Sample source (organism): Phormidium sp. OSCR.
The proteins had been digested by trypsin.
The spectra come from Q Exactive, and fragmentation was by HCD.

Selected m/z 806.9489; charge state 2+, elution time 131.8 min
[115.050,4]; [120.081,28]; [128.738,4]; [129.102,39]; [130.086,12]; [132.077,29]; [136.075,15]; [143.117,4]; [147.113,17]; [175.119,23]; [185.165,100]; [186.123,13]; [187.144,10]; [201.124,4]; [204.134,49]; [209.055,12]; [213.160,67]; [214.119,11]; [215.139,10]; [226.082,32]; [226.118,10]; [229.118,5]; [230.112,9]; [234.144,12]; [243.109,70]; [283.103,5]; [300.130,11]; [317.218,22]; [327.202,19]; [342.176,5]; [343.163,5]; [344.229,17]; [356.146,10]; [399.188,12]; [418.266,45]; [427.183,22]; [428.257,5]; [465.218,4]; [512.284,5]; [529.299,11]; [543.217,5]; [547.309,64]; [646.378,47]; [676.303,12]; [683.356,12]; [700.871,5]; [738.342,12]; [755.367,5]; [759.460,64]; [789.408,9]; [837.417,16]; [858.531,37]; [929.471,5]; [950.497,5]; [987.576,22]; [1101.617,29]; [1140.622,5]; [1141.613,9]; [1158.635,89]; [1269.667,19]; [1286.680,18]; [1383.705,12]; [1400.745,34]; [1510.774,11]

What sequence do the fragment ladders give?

With a charge of 2+, the precursor at m/z 806.9489 amounts to 1611.883 Da as a neutral molecule.

From a start of water plus a proton (19.018), the y ions read from the C-terminal end:
y1 147.113: +128.095 = K
y2 204.134: +57.021 = G
y3 317.218: +113.084 = L/I
y4 418.266: +101.048 = T
y5 547.309: +129.043 = E
y6 646.378: +99.069 = V
y7 759.460: +113.082 = L/I
y8 858.531: +99.071 = V
y9 987.576: +129.045 = E
y10 1101.617: +114.041 = N
y11 1158.635: +57.018 = G
y13 1400.745: +242.110 = perhaps E + L/I, or N + Q (order unknown)
The whole peptide (MH+) lies 212.15 above the last y ion, matching perhaps L/I + V (order unknown)

b-ion series, N-terminus onward, starting at 1.007 (a proton):
b2 213.160: +212.153 = perhaps L/I + V (order unknown)
b3 327.202: +114.042 = N
b5 512.284: +185.082 = perhaps A + N, or G + Q (order unknown)
b7 755.367: +243.083 = perhaps D + Q, or E + N, or G + W (order unknown)

Given the precursor mass, the b ion at 327.202 and the y ion at 1158.635 break bonds that are 128.06 apart: Q

Sequence with mass gaps: [gap 212.153]NQGNEVLVETLGK. Leu and Ile weigh the same, so both are written L.

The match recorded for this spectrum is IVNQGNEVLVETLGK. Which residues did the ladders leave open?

- IV: calculated 212.152, observed 212.153
Whole peptide: calculated 1611.883 Da, measured 1611.883.

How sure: very strong
Fragment annotation:
m/z 129.102: y1-H2O
m/z 130.086: y1-NH3
m/z 147.113: y1
m/z 185.165: a2
m/z 186.123: y2-H2O
m/z 187.144: int(TL-CO)
m/z 201.124: int(EV-CO)
m/z 204.134: y2
m/z 213.160: b2
m/z 214.119: int(VN)
m/z 215.139: int(TL)
m/z 229.118: int(EV)
m/z 243.109: int(NQ)
m/z 300.130: int(NQG)
m/z 317.218: y3
m/z 327.202: b3
m/z 342.176: int(VNQ)
m/z 343.163: int(NEV)
m/z 418.266: y4
m/z 512.284: b5
m/z 529.299: y5-H2O
m/z 547.309: y5
m/z 646.378: y6
m/z 700.871: y13^2+
m/z 738.342: b7-NH3
m/z 755.367: b7
m/z 759.460: y7
m/z 837.417: b8-NH3
m/z 858.531: y8
m/z 950.497: b9-NH3
m/z 987.576: y9
m/z 1101.617: y10
m/z 1140.622: y11-H2O
m/z 1141.613: y11-NH3
m/z 1158.635: y11
m/z 1269.667: y12-NH3
m/z 1383.705: y13-NH3
m/z 1400.745: y13